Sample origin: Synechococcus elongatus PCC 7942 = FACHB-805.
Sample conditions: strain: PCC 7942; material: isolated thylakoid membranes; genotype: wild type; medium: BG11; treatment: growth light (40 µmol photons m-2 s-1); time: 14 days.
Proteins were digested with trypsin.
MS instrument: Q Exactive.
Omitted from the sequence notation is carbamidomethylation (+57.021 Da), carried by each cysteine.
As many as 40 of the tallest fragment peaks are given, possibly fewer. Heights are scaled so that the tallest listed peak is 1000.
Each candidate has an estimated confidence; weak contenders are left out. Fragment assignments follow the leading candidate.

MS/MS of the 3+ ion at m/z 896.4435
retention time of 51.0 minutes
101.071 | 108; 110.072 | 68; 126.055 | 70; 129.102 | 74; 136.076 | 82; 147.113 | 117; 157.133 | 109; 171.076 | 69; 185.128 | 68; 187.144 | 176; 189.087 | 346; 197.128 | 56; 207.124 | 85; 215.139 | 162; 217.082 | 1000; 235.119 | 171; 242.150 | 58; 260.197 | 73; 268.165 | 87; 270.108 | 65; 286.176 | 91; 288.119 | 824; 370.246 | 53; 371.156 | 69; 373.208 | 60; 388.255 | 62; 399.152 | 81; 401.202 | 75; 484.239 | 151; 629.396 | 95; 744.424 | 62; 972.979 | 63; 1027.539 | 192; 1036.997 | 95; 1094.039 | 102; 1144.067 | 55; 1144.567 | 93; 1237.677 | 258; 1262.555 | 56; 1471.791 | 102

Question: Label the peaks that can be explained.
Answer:
y1+ 147.113
y2+ 260.197
y3+ 388.255
y5+ 629.396
y6+ 744.424
y9+ 1027.539
y11+ 1237.677
y13+ 1471.791
y18++ 1036.997
y20++ 1144.067
b2+ 217.082
b3+ 288.119
b4+ 401.202
y1-H2O+ 129.102
y3-H2O+ 370.246
b3-H2O+ 270.108
b5-H2O+ 484.239
a2+ 189.087
a4+ 373.208
internal-AL-CO 157.133
internal-AL 185.128
internal-LT-CO 187.144
internal-LT-H2O 197.128
internal-PH-CO 207.124
internal-LT 215.139
internal-PH 235.119
internal-LQ 242.150
internal-ALT-H2O 268.165
internal-ALT 286.176
internal-PADD 399.152
imm. Q 101.071
imm. H 110.072
y20++ isotope 1144.567

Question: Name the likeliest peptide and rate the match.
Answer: SEALTLEDDNQPHPLPADDLQQIK
How sure: 99%
Lower-ranked matches: -

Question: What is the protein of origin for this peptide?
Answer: Peptidase M50 domain-containing protein (Synpcc7942_2576, Q31K13), residues 118 to 141; it is shared, with other genes numbering 1.

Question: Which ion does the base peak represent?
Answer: mz=217.082; ion=b2+; description=the first 2 residues (SE), charge 1+

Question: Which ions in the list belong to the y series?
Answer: y1, y2, y3, y5, y6, y9, y11, y13, y18 and y20.